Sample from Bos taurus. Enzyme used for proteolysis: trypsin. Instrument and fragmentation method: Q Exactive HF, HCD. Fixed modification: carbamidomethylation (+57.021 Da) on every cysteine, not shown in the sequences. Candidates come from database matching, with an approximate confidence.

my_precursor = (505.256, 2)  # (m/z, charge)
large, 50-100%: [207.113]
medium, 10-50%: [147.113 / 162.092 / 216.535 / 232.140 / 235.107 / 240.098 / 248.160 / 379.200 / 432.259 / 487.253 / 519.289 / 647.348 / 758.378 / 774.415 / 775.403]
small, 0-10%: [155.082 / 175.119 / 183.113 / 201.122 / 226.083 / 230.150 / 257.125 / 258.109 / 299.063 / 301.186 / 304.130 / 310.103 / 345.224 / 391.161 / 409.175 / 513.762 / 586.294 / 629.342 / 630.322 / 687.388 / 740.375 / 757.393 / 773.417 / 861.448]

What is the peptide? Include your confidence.
  SFQQSSLGR [confident]

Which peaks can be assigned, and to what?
{"175.12": "y1", "232.14": "y2", "345.22": "y3", "432.26": "y4", "519.29": "y5", "647.35": "y6", "775.40": "y7", "235.11": "b2", "629.34": "y6-H2O", "630.32": "y6-NH3", "757.39": "y7-H2O", "758.38": "y7-NH3", "379.20": "y7-H2O^2", "207.11": "a2", "183.11": "internal SL-H2O", "201.12": "internal SL", "257.13": "internal QQ"}

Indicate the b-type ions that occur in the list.
b2.